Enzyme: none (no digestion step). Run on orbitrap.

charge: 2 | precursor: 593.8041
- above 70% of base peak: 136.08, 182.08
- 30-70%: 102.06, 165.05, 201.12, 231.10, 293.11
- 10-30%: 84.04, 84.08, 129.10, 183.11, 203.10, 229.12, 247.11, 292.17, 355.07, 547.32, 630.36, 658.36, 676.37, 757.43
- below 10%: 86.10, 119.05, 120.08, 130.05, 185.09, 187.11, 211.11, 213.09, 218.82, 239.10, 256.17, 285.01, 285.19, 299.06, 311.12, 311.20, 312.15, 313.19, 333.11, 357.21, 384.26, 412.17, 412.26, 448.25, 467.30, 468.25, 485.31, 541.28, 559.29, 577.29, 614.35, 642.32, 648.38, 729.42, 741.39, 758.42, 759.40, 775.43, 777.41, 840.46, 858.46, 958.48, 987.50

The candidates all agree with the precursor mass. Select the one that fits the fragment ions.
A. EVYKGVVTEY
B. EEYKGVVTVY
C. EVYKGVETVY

The peptide is EVYKGVVTEY (A).

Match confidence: 99%
Fragment assignments: 182.08 [y1] | 311.12 [y2] | 412.17 [y3] | 958.48 [y8] | 229.12 [b2] | 577.29 [b5] | 676.37 [b6] | 775.43 [b7] | 293.11 [y2-18] | 777.41 [y7-18] | 211.11 [b2-18] | 559.29 [b5-18] | 658.36 [b6-18] | 757.43 [b7-18] | 758.42 [b7-17] | 858.46 [b8-18] | 987.50 [b9-18] | 102.06 [a1] | 201.12 [a2] | 203.10 [int(TE-28)] | 213.09 [int(TE-18)] | 231.10 [int(TE)] | 256.17 [int(GVV)] | 285.19 [int(KGV)] | 292.17 [int(YK)] | 357.21 [int(GVVT)] | 384.26 [int(KGVV)] | 448.25 [int(VYKG)] | 84.04 [immonium E-18] | 84.08 [immonium K-17] | 136.08 [immonium Y]